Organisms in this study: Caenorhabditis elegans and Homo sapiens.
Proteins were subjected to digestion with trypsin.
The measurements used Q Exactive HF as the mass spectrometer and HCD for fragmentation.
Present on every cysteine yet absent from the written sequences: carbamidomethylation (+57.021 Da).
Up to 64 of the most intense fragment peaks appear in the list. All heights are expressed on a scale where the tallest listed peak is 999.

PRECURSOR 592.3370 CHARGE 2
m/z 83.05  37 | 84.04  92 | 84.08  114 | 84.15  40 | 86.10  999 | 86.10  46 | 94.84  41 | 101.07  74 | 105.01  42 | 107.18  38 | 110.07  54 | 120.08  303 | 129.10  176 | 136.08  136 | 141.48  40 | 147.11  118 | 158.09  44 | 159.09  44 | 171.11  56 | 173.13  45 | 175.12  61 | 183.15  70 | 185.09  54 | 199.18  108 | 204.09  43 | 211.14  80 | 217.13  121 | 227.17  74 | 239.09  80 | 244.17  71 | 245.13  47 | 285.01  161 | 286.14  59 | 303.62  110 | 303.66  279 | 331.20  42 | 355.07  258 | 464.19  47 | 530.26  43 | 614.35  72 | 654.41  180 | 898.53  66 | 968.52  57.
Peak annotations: 147.11 [y1], 244.17 [y2], 331.20 [y3], 654.41 [y6], 898.53 [y8], 171.11 [b2], 286.14 [b3], 530.26 [b5], 129.10 [y1-18], 183.15 [PI-28 internal], 185.09 [SP internal], 199.18 [IL-28 internal], 211.14 [PI internal], 217.13 [PF-28 internal], 227.17 [IL internal], 245.13 [PF internal], 84.08 [K-17 immonium], 86.10 [L/I immonium], 120.08 [F immonium]
Candidates, best first:
- LGDPFPILSPK (almost certain, 99%)
Monoisotopic mass: 1182.6649 Da
Error: -4.6 ppm
Bond coverage: 6 of 10
From protein: Golgi pH regulator A (GPR89A, B7ZAQ6)
Organism: Homo sapiens
Order not fixed by the main ion series: L1-G2, P4-F5, P6-L8